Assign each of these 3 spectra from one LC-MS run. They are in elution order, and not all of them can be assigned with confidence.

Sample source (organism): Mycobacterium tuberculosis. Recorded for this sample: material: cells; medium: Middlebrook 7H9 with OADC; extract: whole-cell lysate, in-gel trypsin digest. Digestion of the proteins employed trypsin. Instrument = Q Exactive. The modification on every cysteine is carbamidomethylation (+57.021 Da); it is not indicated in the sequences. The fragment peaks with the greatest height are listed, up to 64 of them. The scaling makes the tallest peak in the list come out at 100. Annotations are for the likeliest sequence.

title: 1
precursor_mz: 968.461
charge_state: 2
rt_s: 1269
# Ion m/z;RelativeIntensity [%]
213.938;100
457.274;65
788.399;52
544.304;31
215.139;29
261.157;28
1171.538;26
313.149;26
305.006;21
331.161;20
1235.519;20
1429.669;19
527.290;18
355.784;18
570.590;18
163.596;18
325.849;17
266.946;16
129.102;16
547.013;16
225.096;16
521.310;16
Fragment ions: 261.157 = y2, 457.274 = y4, 544.304 = y5, 788.399 = y7, 1235.519 = y11, 215.139 = b2, 129.102 = y1-18, 1171.538 = y11-64, 527.290 = b6-18, 331.161 = internal-TGTA
Call: ITGTATGVDM(ox)ANPM(ox)SPVNK - good, 90%
Molecular formula: C79H134N22O30S2; Taxon: Mycobacterium tuberculosis

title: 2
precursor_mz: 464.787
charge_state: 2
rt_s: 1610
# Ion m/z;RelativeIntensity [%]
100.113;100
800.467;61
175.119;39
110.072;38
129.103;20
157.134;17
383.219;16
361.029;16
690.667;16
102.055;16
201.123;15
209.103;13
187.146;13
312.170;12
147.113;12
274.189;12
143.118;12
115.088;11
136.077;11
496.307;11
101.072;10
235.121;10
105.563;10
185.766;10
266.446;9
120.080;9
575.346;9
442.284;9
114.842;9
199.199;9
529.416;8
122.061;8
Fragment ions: 175.119 = y1, 274.189 = y2, 442.284 = y4, 800.467 = y7
Call: KTTRAPVR - fair, 80%; alternatively none of these - speculative, 20%

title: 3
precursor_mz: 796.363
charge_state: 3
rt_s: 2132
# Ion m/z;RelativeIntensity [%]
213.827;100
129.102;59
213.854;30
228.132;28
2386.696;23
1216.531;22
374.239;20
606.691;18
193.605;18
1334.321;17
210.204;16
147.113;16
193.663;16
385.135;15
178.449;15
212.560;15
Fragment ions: 147.113 = y1, 374.239 = y3, 1216.531 = y10, 228.132 = b2, 129.102 = y1-18
Call: INTDALDNSAGVDCSDHEVNIK - tentative, 60%; alternatively none of these - tentative, 40%